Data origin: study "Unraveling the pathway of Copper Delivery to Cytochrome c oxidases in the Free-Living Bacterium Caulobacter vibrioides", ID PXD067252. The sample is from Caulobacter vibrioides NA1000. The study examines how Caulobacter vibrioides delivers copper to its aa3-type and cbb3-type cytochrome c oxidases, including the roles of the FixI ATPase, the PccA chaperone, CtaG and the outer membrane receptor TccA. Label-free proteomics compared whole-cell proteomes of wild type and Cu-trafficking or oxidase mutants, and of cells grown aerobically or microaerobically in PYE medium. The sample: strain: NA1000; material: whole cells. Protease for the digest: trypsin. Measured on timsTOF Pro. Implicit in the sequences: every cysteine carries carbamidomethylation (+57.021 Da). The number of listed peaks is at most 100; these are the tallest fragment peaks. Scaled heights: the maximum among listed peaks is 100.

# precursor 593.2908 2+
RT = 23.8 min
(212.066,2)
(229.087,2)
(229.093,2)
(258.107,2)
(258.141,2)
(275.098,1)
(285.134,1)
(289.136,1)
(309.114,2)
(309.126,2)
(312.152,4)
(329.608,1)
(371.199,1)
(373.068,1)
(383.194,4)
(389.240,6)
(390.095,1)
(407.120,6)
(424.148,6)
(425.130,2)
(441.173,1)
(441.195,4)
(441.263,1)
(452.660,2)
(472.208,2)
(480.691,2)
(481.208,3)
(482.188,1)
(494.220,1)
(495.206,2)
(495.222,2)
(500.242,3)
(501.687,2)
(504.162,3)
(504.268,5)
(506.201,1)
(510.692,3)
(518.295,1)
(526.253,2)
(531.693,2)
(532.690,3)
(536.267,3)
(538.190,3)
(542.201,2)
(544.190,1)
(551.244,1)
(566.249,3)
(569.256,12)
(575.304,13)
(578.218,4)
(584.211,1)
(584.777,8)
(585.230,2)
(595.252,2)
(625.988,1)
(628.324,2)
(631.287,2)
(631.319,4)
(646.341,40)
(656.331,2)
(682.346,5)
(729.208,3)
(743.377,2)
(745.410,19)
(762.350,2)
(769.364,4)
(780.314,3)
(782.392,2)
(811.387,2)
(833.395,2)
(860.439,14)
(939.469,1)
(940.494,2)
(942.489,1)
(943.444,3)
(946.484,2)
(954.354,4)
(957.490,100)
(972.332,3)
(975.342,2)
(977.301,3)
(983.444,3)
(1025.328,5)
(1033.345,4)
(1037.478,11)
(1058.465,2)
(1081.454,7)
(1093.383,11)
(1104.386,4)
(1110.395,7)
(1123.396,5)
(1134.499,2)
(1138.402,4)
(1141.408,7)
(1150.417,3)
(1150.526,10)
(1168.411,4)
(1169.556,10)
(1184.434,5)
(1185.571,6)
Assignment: NNPDVAADIEK (confidence 0.99)
Modified residues: none
Calculated monoisotopic mass: 1184.5673 Da
Precursor mass error: -0.2 ppm
Matched intensity: 50%
Backbone bonds with an ion: 8 of 10
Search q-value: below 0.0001
From protein: Protein RecA (recA, B8H3I7)
Residues: 322-332
Measured neutral mass: 1184.567 Da
Ions assigned: 389.24: y3, 504.27: y4, 575.30: y5, 646.34: y6, 745.41: y7, 860.44: y8, 957.49: y9, 536.27: y10++, 229.09: b2, 441.17: b4, 212.07: b2-NH3, 424.15: b4-NH3, 780.31: b8-NH3, 584.78: precursor-NH3++, 1185.57: precursor, 258.11: int(AAD), 383.19: int(PDVA), 569.26: int(PDVAAD)